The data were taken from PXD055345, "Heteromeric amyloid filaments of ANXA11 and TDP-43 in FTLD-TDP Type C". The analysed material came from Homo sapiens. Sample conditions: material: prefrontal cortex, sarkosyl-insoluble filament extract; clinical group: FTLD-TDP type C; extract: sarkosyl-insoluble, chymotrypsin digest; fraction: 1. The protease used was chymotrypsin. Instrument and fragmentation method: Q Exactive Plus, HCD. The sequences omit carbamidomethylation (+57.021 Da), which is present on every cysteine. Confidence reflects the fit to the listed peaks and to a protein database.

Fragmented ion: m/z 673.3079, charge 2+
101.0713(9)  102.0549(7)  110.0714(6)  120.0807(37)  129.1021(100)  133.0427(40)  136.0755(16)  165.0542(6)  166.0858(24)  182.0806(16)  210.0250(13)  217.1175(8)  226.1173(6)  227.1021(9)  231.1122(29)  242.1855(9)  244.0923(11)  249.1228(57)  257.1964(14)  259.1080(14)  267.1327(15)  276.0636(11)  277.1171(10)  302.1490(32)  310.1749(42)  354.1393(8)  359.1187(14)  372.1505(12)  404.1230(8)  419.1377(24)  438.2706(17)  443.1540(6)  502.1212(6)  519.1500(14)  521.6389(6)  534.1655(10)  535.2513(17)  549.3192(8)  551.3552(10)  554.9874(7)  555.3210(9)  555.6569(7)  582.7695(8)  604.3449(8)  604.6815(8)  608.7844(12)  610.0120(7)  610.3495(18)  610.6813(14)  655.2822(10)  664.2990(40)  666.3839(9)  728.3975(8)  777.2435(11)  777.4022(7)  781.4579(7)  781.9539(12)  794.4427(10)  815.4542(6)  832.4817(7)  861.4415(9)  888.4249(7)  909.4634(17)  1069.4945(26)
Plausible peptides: {"EFCDQDLKKY": "99%"}
Modifications: only the fixed ones | Elemental formula: C59H88N14O20S | Calculated mass: 1344.6020 Da | Error: -0.6 ppm | Bonds covered: 9 of 9 | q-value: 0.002 | Protein match: Cyclin-dependent kinase 5 (CDK5, Q00535) | Precursor neutral mass: 1344.601 Da
Ion assignments:
101.0713(9)(immonium Q)  102.0549(7)(a1)  110.0714(6)(n/a)  120.0807(37)(immonium F)  129.1021(100)(n/a)  133.0427(40)(immonium C(cam))  136.0755(16)(immonium Y)  165.0542(6)(n/a)  166.0858(24)(n/a)  182.0806(16)(y1)  210.0250(13)(n/a)  217.1175(8)(n/a)  226.1173(6)(n/a)  227.1021(9)(n/a)  231.1122(29)(n/a)  242.1855(9)(internal-LK)  244.0923(11)(internal-DQ)  249.1228(57)(a2)  257.1964(14)(internal-KK)  259.1080(14)(b2-H2O)  267.1327(15)(n/a)  276.0636(11)(internal-CD)  277.1171(10)(b2)  302.1490(32)(n/a)  310.1749(42)(y2)  354.1393(8)(n/a)  359.1187(14)(internal-DQD)  372.1505(12)(n/a)  404.1230(8)(internal-CDQ)  419.1377(24)(b3-H2O)  438.2706(17)(y3)  443.1540(6)(n/a)  502.1212(6)(n/a)  519.1500(14)(internal-CDQD)  521.6389(6)(n/a)  534.1655(10)(b4-H2O)  535.2513(17)(y8 2+)  549.3192(8)(n/a)  551.3552(10)(y4)  554.9874(7)(n/a)  555.3210(9)(n/a)  555.6569(7)(n/a)  582.7695(8)(b9 2+)  604.3449(8)(n/a)  604.6815(8)(n/a)  608.7844(12)(y9 2+)  610.0120(7)(n/a)  610.3495(18)(n/a)  610.6813(14)(n/a)  655.2822(10)(n/a)  664.2990(40)(precursor-H2O 2+)  666.3839(9)(y5)  728.3975(8)(n/a)  777.2435(11)(b6-H2O)  777.4022(7)(n/a)  781.4579(7)(n/a)  781.9539(12)(n/a)  794.4427(10)(y6)  815.4542(6)(n/a)  832.4817(7)(n/a)  861.4415(9)(n/a)  888.4249(7)(n/a)  909.4634(17)(y7)  1069.4945(26)(y8)